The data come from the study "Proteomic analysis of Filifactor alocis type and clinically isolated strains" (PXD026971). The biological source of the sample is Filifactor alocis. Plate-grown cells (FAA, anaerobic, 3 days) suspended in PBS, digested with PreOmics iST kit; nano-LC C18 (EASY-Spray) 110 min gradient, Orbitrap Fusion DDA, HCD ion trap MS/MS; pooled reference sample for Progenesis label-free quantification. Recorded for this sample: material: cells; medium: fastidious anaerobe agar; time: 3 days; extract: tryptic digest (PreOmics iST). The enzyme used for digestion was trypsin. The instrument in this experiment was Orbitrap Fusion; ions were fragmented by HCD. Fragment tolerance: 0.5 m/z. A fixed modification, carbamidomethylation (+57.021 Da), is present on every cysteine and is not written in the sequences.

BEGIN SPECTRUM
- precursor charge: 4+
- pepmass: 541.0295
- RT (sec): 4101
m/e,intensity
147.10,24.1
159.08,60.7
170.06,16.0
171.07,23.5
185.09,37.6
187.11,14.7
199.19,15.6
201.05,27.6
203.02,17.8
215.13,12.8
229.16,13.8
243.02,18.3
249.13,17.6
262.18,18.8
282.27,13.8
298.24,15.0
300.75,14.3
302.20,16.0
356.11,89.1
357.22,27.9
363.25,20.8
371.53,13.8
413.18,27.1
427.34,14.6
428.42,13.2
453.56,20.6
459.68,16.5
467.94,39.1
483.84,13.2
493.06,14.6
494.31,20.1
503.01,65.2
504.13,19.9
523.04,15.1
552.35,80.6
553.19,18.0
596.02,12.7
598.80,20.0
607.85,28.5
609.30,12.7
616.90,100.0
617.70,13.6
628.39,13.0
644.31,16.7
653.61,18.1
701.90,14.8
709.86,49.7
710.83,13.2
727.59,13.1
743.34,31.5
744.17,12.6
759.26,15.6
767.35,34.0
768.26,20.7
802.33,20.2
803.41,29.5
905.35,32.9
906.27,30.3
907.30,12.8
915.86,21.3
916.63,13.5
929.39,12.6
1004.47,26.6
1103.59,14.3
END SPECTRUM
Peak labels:
y10^2: 616.90
y9^2: 552.35
y8^2: 503.01
immonium W: 159.08
y11^2: 709.86
b2-H2O: 185.09
y12^2: 767.35
y7: 905.35
b7: 743.34
y8: 1004.47
y1: 147.10
y15^2: 915.86
y2: 262.18
b2: 203.02
y9: 1103.59
b6: 628.39
b7 iso1: 744.17
b8: 929.39
Possible identities:
1) TTKPTVDWEVVSDRVWDK: secure, 99%
Chemical formula: C97H149N25O31 | Error: +1.7 ppm | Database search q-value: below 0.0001 | Source protein: Pyridine nucleotide-disulfide oxidoreductase (HMPREF0389_00598, D6GPH8) | Protein positions: 71-88 | Species: Filifactor alocis